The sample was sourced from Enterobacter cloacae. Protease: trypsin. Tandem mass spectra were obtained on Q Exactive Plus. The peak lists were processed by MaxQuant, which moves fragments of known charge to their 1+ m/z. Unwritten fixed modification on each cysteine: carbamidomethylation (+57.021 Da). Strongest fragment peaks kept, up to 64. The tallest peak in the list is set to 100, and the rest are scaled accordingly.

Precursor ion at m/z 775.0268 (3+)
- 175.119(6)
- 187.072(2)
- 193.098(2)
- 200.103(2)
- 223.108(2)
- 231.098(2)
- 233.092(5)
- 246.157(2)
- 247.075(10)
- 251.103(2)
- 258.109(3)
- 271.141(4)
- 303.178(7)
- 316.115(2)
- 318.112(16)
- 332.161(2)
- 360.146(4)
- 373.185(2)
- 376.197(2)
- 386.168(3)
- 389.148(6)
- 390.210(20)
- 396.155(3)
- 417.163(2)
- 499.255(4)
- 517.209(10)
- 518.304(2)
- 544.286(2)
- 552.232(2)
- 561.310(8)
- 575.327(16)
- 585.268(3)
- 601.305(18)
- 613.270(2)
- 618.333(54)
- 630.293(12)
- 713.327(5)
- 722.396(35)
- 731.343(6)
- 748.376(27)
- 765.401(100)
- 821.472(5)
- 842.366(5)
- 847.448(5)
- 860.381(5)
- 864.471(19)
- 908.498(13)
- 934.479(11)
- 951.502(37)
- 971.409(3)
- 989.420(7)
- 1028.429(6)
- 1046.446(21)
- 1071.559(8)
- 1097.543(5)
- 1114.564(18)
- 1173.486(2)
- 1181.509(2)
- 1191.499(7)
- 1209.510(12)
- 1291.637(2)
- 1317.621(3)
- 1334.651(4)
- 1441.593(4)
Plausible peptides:
- NPQTTDASSSNPM(ox)TDRSTIQR (confidence 0.60)
Observed mass: 2322.059 Da
Fragment matches: 175.119 is y(1) | 303.178 is y(2) | 971.409 is b(10)-H2O | 989.420 is b(10) | 1317.621 is y(11)-NH3 | 1334.651 is y(11)